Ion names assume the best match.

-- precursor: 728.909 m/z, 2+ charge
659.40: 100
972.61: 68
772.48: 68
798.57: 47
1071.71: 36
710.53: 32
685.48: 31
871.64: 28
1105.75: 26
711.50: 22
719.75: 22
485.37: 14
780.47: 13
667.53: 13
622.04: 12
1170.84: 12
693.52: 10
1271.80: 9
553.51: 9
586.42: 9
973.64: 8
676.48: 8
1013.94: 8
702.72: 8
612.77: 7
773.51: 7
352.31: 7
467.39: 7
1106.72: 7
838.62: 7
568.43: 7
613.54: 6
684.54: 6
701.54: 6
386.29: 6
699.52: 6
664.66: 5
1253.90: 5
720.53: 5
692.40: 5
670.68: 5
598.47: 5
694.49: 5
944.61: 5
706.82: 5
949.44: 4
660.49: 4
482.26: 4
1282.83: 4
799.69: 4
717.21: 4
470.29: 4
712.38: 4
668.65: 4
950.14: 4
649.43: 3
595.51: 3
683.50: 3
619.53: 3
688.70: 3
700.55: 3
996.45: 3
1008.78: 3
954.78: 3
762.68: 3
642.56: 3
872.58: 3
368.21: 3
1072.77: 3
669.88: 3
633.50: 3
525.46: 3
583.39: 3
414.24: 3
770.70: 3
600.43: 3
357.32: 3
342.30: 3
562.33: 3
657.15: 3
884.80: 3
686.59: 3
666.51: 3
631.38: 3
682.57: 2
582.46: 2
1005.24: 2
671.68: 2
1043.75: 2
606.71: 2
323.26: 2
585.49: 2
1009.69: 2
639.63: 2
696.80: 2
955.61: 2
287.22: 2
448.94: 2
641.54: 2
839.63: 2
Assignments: b4-H2O 368.21; b4 386.29; b5-H2O 467.39; b5 485.37; y5 562.33; b6-H2O 568.43; b6 586.42; y6 659.40; y6 iso1 660.49; b7-H2O 667.53; b7-H2O iso1 668.65; b7 685.48; b7 iso1 686.59; precursor-H2O++ 719.75; y7 772.48; y7 iso1 773.51; b8-H2O 780.47; b8 798.57; b8 iso1 799.69; y8 871.64; y8 iso1 872.58; y9 972.61; y9 iso1 973.64; y10 1071.71; y10 iso1 1072.77; y11 1170.84; y12 1271.80; b13 1282.83
Call: GKTVVTVLPSNGER
P(correct): 99%
Other possibilities: n/a
Modified residues: none; Calculated mass: 1455.8045 Da; Cleavages seen: 9 of 13; Protein match: Cysteine synthase (cysK, P63870); Protein's organism: Staphylococcus aureus; Neutral mass: 1455.803 Da; Residues the ladder does not order: G1-K2, S10-E13

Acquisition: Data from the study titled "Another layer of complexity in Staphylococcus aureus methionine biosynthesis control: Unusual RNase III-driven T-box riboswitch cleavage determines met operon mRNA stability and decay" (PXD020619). The sample under study is from Staphylococcus aureus subsp. aureus str. Newman. Peptides were produced with trypsin as the protease. MS2 fragmentation method: CID. Fragment tolerance: 0.5 m/z.